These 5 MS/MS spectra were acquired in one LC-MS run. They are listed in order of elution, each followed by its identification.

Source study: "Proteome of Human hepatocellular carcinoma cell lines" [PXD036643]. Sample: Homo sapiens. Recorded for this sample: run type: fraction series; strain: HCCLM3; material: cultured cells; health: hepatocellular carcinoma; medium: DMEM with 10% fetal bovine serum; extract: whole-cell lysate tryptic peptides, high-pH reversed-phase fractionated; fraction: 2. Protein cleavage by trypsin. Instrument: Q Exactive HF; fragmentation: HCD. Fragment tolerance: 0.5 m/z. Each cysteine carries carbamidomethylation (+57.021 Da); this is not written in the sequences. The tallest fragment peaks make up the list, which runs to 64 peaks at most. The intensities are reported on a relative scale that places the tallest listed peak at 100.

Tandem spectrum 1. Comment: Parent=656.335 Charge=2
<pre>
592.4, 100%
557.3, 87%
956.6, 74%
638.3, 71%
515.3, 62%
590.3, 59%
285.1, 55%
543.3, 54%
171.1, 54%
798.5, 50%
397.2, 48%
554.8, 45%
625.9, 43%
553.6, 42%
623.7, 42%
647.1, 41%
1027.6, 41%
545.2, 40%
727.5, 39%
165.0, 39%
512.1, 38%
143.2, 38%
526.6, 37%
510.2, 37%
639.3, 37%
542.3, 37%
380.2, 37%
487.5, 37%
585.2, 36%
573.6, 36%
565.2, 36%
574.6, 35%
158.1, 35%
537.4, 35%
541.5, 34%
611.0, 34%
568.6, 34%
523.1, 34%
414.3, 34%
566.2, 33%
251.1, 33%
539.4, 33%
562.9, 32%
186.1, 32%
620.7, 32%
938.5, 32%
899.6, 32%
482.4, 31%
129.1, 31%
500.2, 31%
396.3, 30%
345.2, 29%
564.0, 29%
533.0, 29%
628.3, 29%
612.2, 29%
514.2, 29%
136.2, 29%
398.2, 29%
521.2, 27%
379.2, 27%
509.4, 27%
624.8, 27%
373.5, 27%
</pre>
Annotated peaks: 500.2 -> y_4; 557.3 -> y_5; 727.5 -> y_7; 798.5 -> y_8; 899.6 -> y_9; 956.6 -> y_10; 1027.6 -> y_11; 171.1 -> b_2; 285.1 -> b_3; 514.2 -> b_6; 585.2 -> b_7; 129.1 -> y_1-H2O; 345.2 -> y_3-H2O; 143.2 -> a_2; 628.3 -> a_8
Best hit: VANAGTAAVGHTDK (firm, 99%)
Calculated mass: 1310.6579 Da

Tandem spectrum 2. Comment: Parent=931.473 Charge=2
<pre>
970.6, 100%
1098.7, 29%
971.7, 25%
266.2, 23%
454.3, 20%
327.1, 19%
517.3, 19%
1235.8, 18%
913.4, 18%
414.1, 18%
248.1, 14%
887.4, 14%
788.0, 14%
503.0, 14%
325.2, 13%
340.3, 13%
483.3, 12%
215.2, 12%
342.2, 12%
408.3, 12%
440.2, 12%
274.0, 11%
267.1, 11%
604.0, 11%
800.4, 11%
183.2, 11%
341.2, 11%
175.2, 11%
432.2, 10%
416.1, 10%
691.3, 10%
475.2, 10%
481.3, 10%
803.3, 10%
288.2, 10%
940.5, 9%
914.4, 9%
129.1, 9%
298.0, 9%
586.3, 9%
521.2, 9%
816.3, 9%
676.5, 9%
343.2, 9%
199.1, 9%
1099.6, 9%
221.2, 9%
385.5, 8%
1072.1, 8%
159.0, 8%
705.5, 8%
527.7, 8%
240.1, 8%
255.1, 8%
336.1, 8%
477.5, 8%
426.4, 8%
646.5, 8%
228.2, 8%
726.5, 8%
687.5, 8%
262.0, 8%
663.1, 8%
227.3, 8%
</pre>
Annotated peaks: 175.2 -> y_1; 517.3 -> y_5; 646.5 -> y_6; 970.6 -> y_9; 1098.7 -> y_10; 1235.8 -> y_11; 788.0 -> y_14^2; 288.2 -> b_3; 255.1 -> y_2-NH3; 342.2 -> y_3-NH3; 199.1 -> b_2-H2O; 971.7 -> y_9 13C
Best hit: SEAPLEHKPQVEASSPR (firm, 99%)
Calculated mass: 1860.9330 Da

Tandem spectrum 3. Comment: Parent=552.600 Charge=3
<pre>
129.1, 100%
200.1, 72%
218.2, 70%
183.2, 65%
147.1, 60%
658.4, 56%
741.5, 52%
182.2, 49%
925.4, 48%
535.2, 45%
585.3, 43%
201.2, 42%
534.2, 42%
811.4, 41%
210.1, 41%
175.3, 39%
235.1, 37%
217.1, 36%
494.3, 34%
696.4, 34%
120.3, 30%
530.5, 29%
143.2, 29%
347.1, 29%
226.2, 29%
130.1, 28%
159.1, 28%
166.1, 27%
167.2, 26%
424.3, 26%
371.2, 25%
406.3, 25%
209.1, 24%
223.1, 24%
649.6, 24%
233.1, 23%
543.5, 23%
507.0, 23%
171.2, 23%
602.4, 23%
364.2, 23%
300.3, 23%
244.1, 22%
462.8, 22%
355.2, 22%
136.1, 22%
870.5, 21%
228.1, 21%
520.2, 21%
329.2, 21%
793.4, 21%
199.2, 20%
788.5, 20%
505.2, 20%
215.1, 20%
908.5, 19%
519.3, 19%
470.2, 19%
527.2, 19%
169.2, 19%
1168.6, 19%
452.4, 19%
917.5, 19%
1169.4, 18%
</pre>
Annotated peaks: 147.1 -> y_1; 218.2 -> y_2; 347.1 -> y_3; 494.3 -> y_4; 696.4 -> y_6; 811.4 -> y_7; 406.3 -> y_7^2; 925.4 -> y_8; 527.2 -> y_9^2; 1168.6 -> y_10; 658.4 -> y_11^2; 228.1 -> b_2; 129.1 -> y_1-H2O; 329.2 -> y_3-H2O; 793.4 -> y_7-H2O; 200.1 -> a_2 or y_2-H2O; 120.3 -> imm. F
Best hit: QVIFDKNDSDFEAK (firm, 99%)
Calculated mass: 1654.7839 Da

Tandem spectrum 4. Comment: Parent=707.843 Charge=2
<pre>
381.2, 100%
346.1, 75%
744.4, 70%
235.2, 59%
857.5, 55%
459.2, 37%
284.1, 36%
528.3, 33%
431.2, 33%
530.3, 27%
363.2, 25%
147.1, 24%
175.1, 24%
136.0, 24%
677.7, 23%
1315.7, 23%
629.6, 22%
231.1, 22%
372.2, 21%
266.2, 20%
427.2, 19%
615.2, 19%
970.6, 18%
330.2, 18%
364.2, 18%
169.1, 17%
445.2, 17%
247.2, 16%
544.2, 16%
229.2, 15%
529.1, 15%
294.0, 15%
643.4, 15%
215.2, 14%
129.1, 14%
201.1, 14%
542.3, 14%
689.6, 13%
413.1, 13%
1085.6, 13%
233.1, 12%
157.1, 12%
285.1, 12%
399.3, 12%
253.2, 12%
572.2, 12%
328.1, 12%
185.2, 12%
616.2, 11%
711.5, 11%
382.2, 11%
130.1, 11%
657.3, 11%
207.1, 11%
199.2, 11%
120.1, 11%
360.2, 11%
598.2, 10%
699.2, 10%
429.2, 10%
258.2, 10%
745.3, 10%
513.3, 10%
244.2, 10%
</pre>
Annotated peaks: 147.1 -> y_1; 284.1 -> y_2; 381.2 -> y_3; 528.3 -> y_4; 657.3 -> y_5; 744.4 -> y_6; 857.5 -> y_7; 970.6 -> y_8; 1085.6 -> y_9; 1315.7 -> y_11; 215.2 -> b_2; 330.2 -> b_3; 445.2 -> b_4; 129.1 -> y_1-H2O; 266.2 -> y_2-H2O; 363.2 -> y_3-H2O; 427.2 -> b_4-H2O; 530.3 -> a_5; 120.1 -> imm. F; 382.2 -> y_3 13C; 529.1 -> y_4 13C; 745.3 -> y_6 13C
Best hit: VN(+0.98)DDLISEFPHK (firm, 99%)
Calculated mass: 1413.6776 Da

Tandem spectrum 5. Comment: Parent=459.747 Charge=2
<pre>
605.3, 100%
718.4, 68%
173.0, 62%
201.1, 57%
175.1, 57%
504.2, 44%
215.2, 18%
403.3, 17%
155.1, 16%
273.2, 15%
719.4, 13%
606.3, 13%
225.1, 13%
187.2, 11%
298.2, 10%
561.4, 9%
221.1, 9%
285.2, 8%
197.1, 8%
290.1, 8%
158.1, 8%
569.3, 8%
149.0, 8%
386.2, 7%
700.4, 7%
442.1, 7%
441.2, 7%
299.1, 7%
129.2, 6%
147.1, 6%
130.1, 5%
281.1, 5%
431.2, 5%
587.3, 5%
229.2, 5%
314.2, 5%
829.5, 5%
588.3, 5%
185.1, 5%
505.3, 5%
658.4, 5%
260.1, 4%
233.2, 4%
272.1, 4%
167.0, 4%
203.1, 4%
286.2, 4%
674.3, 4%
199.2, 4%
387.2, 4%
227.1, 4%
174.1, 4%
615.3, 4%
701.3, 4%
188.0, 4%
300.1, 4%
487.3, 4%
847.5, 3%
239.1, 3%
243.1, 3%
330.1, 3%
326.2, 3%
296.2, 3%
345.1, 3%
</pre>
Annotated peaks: 175.1 -> y_1; 290.1 -> y_2; 403.3 -> y_3; 504.2 -> y_4; 605.3 -> y_5; 718.4 -> y_6; 847.5 -> y_7; 201.1 -> b_2; 314.2 -> b_3; 158.1 -> y_1-NH3; 272.1 -> y_2-H2O; 273.2 -> y_2-NH3; 386.2 -> y_3-NH3; 487.3 -> y_4-NH3; 587.3 -> y_5-H2O; 700.4 -> y_6-H2O; 829.5 -> y_7-H2O; 296.2 -> b_3-H2O; 173.0 -> a_2; 505.3 -> y_4 13C; 606.3 -> y_5 13C; 719.4 -> y_6 13C
Best hit: AEITTLDR (firm, 99%)
Calculated mass: 917.4818 Da